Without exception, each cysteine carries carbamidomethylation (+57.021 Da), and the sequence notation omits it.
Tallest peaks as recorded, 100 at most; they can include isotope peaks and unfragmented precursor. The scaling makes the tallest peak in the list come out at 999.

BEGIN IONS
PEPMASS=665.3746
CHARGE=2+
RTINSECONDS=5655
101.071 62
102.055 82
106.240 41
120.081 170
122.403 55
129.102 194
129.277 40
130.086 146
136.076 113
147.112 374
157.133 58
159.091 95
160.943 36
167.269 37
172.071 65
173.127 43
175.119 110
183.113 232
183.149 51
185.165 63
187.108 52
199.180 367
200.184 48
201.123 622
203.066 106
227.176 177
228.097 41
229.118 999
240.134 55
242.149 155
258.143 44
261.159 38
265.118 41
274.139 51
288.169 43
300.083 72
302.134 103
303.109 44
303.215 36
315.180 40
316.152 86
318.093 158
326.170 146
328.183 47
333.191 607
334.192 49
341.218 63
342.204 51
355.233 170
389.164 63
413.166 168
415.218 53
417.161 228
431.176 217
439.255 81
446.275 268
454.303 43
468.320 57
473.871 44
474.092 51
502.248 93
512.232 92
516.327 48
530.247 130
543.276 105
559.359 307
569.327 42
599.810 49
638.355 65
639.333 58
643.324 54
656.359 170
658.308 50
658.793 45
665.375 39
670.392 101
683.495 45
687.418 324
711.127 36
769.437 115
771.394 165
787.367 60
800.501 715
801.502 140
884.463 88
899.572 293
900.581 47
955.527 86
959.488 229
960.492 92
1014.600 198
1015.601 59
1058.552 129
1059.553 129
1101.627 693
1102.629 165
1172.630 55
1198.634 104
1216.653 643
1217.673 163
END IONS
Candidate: IDSDVLQLLWK [99%]
Cleavages seen: 10 of 10; Protein: SH3 domain-containing protein (AXG93_909s1190, A0A176VEG8); Position in protein: 656-666; Observed mass: 1328.735 Da; Order not shown by the fragments: none
Fragment annotation: b2 (229.118), y6 (800.501), y9 (1101.627), y10 (1216.653), a2 (201.123), y2 (333.191), y1 (147.112), internal LL-CO (199.180), y5 (687.418), y4 (559.359), y7 (899.572), y3 (446.275), internal DSDV (417.161), b4 (431.176), y8 (1014.600), y1-H2O (129.102), internal LL (227.176), internal LQL (355.233), b4-H2O (413.166), y9 M+1 (1102.629), b7 (771.394), internal DSD (318.093), internal LQ (242.149), y1-NH3 (130.086), y6 M+1 (801.502), b5 (530.247), internal DS (203.066), y10-H2O (1198.634), internal SDV (302.134), y5-NH3 (670.392), immonium W (159.091), a5 (502.248), b5-H2O (512.232), b8 (884.463), b3 (316.152), internal DSD-H2O (300.083), internal VLQ (341.218), immonium Q (101.071), y8 M+1 (1015.601), internal LQLL (468.320), b6 (643.324), internal SDVL (415.218), y2 M+1 (334.192), internal LL-CO M+1 (200.184), y7 M+1 (900.581), internal VLQL (454.303), y2-H2O (315.180), precursor++ (665.375)

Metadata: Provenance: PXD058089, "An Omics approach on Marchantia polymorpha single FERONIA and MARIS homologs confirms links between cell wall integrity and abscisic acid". Taxon: Marchantia polymorpha. Digestion was done with trypsin. Data were collected with HCD fragmentation on Q Exactive Plus.